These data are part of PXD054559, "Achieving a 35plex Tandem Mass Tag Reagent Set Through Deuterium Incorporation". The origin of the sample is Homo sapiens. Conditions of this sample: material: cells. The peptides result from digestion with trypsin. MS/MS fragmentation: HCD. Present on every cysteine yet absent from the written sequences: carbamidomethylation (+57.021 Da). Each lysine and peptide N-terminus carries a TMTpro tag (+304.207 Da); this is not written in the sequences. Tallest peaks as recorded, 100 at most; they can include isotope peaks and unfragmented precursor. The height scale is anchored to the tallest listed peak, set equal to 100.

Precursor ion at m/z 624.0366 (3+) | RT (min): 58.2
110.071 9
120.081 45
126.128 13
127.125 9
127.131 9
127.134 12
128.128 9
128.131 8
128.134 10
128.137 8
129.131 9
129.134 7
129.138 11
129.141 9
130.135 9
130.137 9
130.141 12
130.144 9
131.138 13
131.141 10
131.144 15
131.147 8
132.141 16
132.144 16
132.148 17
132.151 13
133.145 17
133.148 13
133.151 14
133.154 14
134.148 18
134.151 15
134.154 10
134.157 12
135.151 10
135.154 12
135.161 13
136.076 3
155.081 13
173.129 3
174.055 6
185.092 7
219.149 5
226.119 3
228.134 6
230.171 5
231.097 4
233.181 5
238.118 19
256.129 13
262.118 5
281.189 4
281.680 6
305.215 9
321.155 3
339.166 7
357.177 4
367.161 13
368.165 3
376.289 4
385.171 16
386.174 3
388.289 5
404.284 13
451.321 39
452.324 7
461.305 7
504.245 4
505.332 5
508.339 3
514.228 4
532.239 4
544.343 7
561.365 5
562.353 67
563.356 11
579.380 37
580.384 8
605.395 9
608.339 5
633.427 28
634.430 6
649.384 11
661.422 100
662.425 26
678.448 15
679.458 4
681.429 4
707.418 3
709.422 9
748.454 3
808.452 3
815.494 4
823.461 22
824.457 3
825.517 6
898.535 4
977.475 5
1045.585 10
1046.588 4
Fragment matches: 661.422 is b4, 562.353 is b3, 120.081 is immonium F, 451.321 is y1, 579.380 is y2, 633.427 is a4, 662.425 is b4 isotope, 238.118 is int(PGT-H2O), 134.148 is reporter ion, 133.145 is reporter ion, 132.148 is reporter ion, 385.171 is int(PGTE), 132.144 is reporter ion, 132.141 is reporter ion, 678.448 is y3, 134.151 is reporter ion, 131.144 is reporter ion, 133.151 is reporter ion, 133.154 is reporter ion, 404.284 is b1, 126.128 is reporter ion, 135.161 is reporter ion, 133.148 is reporter ion, 256.129 is int(PGT), 132.151 is reporter ion, 155.081 is int(PG), 131.138 is reporter ion, 135.154 is reporter ion, 134.157 is reporter ion, 130.141 is reporter ion, 127.134 is reporter ion, 563.356 is b3 isotope, 129.138 is reporter ion, 135.151 is reporter ion, 128.134 is reporter ion, 134.154 is reporter ion, 1045.585 is b8, 131.141 is reporter ion, 305.215 is intact tag, 128.128 is reporter ion, 130.144 is reporter ion, 130.137 is reporter ion, 129.141 is reporter ion, 130.135 is reporter ion, 129.131 is reporter ion, 127.125 is reporter ion, 127.131 is reporter ion, 128.137 is reporter ion, 131.147 is reporter ion, 128.131 is reporter ion, 580.384 is y2 isotope, 129.134 is reporter ion, 452.324 is y1 isotope, 544.343 is b3-H2O, 825.517 is y4, 228.134 is int(VQ), 634.430 is a4 isotope, 281.680 is y2-NH3 2+, 561.365 is y2-H2O, 505.332 is b2, 504.245 is int(EFVQ), 532.239 is int(PGTEF), 898.535 is b7-H2O, 815.494 is b6, 1046.588 is b8 isotope, 679.458 is y3 isotope, 231.097 is int(TE), 376.289 is a1, 386.174 is int(PGTE) isotope
Proposed sequence: VTGVPGTEFVQK (very strong)
Monoisotopic mass: 1869.0857 Da
Cleavages seen: 9 of 11
Protein match: Mitogen-activated protein kinase 13 (MAPK13, O15264)
Position in protein: 238-249
Species: Homo sapiens